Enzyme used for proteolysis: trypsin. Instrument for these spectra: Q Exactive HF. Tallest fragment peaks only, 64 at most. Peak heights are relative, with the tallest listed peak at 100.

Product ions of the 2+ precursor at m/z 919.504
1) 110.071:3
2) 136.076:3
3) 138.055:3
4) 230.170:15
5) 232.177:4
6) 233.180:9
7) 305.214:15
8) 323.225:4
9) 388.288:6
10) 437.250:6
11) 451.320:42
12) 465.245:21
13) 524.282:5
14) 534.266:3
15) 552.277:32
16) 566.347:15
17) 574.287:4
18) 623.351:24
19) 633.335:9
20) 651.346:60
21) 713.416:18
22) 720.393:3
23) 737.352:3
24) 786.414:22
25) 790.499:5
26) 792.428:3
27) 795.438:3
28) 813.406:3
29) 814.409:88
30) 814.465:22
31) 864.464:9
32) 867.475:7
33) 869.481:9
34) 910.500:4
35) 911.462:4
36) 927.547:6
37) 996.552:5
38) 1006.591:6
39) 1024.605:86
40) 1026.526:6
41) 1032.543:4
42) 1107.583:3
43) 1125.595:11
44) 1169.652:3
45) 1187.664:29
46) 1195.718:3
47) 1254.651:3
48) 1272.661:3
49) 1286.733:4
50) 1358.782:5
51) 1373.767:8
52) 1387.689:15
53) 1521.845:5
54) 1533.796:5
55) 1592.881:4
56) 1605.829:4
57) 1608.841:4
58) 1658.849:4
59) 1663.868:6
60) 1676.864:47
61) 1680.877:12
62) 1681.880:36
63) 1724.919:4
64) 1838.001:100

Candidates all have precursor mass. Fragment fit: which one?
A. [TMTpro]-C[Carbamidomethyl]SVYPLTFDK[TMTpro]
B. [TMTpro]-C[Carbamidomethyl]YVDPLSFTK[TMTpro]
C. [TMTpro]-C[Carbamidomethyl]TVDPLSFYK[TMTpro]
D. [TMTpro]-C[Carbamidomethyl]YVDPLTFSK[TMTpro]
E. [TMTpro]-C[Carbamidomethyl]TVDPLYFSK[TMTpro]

Choice A, [TMTpro]-C[Carbamidomethyl]SVYPLTFDK[TMTpro].

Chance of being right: 99%
Peak identities: 451.320 is y1, 566.347 is y2, 713.416 is y3, 814.465 is y4, 927.547 is y5, 1024.605 is y6, 1187.664 is y7, 1286.733 is y8, 1373.767 is y9, 465.245 is b1, 552.277 is b2, 651.346 is b3, 814.409 is b4, 911.462 is b5, 1125.595 is b7, 1272.661 is b8, 1387.689 is b9, 1006.591 is y6-H2O, 1169.652 is y7-H2O, 534.266 is b2-H2O, 633.335 is b3-H2O, 1107.583 is b7-H2O, 1254.651 is b8-H2O, 437.250 is a1, 524.282 is a2, 623.351 is a3, 786.414 is a4, 910.500 is precursor-H2O^2+, 1838.001 is precursor, 574.287 is int(PLTFD), 136.076 is imm(Y), 305.214 is whole tag